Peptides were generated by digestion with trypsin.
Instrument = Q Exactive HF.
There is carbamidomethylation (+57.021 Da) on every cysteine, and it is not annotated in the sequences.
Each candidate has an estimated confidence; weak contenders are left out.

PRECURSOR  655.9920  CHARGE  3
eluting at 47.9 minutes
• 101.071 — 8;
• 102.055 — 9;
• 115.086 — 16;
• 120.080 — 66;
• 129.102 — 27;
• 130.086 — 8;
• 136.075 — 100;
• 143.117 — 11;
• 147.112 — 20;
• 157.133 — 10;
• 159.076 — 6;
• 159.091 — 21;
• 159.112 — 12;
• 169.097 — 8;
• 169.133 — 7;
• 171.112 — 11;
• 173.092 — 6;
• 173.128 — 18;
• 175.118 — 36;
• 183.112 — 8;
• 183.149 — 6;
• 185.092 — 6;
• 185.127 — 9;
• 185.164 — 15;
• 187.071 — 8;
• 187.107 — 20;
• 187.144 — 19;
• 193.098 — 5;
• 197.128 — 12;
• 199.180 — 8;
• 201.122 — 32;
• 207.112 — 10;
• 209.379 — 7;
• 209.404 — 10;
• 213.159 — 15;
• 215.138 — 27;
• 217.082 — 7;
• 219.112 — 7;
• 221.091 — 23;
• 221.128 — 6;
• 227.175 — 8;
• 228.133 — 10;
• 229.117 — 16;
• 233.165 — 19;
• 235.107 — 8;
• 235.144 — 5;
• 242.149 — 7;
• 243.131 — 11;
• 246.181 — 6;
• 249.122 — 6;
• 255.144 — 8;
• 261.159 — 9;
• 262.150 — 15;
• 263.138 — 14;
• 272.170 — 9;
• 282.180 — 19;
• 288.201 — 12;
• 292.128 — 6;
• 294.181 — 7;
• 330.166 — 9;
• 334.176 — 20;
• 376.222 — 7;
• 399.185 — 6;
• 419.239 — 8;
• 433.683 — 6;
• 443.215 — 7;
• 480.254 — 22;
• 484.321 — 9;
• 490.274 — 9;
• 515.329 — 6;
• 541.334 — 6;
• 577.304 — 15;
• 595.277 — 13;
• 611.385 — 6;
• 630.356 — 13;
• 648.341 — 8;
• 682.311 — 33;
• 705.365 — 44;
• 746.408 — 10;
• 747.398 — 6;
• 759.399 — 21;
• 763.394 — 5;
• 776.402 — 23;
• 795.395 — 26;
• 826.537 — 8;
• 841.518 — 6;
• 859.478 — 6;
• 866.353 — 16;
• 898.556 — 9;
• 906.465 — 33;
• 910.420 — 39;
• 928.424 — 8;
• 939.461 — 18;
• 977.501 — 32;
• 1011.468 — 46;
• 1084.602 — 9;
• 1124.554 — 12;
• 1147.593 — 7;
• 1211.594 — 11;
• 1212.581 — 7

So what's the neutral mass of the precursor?
The value is 1964.954 Da, the product of (m/z − 1.00728) and 3.

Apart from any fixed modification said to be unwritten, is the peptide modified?
None.

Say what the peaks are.
y1 +R 175.118 | y2 +P 272.170 | y3 +F 419.239 | y4 +A 490.274 | y5 +S 577.304 | y6 +A 648.341 | y7 +G 705.365 | y8 +A 776.402 | y9 +Y 939.461 | b2 +IE 243.131 | b4 +EA 443.215 | b9 928.424 | y2-NH3 255.144 | b9-H2O 910.420 | a2 215.138 | int ALG 242.149 | int YAG 292.128 | int AVY 334.176 | imm. E 102.055 | imm. F 120.080 | imm. Y 136.075

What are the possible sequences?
{"IEEALGEDAVYAGASAFPR": "99%"}

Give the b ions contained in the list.
b2, b4 and b9.

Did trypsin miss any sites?
None present.